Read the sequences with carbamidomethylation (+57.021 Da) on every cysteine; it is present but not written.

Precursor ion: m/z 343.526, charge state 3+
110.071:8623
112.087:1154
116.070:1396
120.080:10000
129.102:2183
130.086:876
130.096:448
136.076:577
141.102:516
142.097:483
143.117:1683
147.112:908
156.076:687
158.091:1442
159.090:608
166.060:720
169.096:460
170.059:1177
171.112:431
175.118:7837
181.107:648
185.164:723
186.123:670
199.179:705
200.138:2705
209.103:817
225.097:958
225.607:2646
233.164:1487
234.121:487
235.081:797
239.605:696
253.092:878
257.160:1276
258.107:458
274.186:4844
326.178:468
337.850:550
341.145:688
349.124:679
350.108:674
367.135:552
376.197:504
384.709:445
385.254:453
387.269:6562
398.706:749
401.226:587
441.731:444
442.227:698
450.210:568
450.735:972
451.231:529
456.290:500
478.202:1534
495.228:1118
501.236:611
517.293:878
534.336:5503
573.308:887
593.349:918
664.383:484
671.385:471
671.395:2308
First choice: KNDHFIVR
Confidence in the match: high, 99%
Close rivals: none
Theoretical neutral mass: 1027.5563 Da
Cleavages seen: 6 of 7
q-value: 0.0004
Protein match: AAA family ATPase (DASC09_051780, A0AAV5QSQ0)
Protein positions: 159-166
Measured neutral mass: 1027.556 Da
Fragment ions:
ion	m/z
imm(F)	120.080
imm(H)	110.071
y1	175.118
y3	387.269
y4	534.336
y2	274.186
y5	671.395
b4-NH3	478.202
y1-NH3	158.091
y2-NH3	257.160
imm(R-NH3)	112.087
b4	495.228
y7++	450.735
int. DH-CO	225.097
int. DH	253.092
b4-NH3++	239.605
b3-NH3	341.145
int. NDH	367.135
precursor-NH3+++	337.850
y6-H2O++	384.709
y7-H2O++	441.731

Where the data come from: The specimen is from Saccharomycopsis capsularis. Sample details: strain: CBS5638; material: cells; time: 3 days (vegetative growth); medium: YPD agar. Cleaved with trypsin. Mass spectrometer: Q Exactive. Fragments with a clear isotope pattern were recalculated as singly charged ions.